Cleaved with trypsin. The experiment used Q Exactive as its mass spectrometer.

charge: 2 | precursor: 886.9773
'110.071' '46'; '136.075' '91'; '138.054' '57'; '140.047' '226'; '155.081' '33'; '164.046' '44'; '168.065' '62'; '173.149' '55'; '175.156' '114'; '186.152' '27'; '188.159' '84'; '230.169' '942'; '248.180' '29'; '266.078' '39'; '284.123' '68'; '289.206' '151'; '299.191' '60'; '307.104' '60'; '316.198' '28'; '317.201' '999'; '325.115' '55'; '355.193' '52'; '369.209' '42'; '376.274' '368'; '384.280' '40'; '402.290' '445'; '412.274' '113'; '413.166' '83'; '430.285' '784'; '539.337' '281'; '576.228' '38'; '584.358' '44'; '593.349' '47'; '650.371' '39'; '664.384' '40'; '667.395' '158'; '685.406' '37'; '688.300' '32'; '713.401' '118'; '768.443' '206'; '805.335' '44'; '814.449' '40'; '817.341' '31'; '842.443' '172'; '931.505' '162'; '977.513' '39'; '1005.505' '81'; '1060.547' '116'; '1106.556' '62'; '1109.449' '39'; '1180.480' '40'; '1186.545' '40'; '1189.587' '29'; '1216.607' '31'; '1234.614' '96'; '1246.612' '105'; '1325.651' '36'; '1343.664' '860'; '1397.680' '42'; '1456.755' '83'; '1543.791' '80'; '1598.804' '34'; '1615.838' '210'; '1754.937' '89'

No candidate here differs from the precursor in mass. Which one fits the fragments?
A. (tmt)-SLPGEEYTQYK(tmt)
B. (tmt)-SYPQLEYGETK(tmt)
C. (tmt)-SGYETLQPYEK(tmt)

Answer: A ((tmt)-SLPGEEYTQYK(tmt)). Number of matched b and y ions: 19 for A, 4 for B and 4 for C.

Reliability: confident
Explained peaks:
imm. Y 136.075
internal PG 155.081
cleaved tag 230.169
internal PGE 284.123
a(1) 289.206
b(1) 317.201
y(1) 376.274
a(2) 402.290
b(2)-H2O 412.274
internal PGEE 413.166
b(2) 430.285
y(2) 539.337
internal PGEEY 576.228
b(4) 584.358
y(3)-NH3 650.371
y(3) 667.395
a(5) 685.406
b(5) 713.401
y(4) 768.443
a(6) 814.449
b(6) 842.443
y(5) 931.505
a(7) 977.513
b(7) 1005.505
y(6) 1060.547
b(8) 1106.556
y(7) 1189.587
b(9)-H2O 1216.607
b(9) 1234.614
y(8) 1246.612
y(9)-H2O 1325.651
y(9) 1343.664
b(10) 1397.680
y(10) 1456.755